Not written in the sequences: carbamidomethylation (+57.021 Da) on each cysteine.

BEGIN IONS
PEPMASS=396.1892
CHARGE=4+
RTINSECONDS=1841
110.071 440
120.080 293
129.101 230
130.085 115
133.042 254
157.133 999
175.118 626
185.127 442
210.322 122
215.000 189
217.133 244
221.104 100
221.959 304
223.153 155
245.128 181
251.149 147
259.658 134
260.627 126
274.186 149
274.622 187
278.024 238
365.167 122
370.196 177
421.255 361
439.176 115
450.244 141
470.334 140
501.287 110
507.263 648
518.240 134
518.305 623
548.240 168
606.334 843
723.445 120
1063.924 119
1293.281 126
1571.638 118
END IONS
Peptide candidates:
1) HLHCPTCGTPFVR, 0.99
PTMs: only the fixed ones
Error: -4.0 ppm
Matched intensity: 38%
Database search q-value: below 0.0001
From protein: PilZ domain-containing protein (NITMOv2_0417, A0A0K2G7C0)
Organism: Nitrospira moscoviensis
Precursor neutral mass: 1580.728 Da
Peak identities: Imm-H 110.071; Imm-F 120.080; Imm-C(cam) 133.042; y1+ 175.118; a2+ 223.153; b2+ 251.149; y4++ 259.658; y2+ 274.186; b4++ 274.622; b3-H2O+ 370.196; y3+ 421.255; y4+ 518.305; b4+ 548.240

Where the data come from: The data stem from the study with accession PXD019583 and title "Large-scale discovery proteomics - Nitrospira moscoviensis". The sample analysed here came from Nitrospira moscoviensis. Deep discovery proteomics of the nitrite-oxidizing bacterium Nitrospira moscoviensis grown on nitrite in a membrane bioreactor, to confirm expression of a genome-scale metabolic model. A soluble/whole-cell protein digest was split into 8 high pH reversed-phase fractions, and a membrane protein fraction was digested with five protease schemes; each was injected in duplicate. Conditions of this sample: run type: fraction series; strain: M-1; genome: NZ_CP011801.1; material: cells; medium: NOB mineral salts medium with nitrite; setting: membrane bioreactor, steady state; extract: soluble protein fraction, high pH reversed-phase fractionated; fraction: high pH fraction 6. The peptides come from proteins digested with trypsin. Instrument | Q Exactive.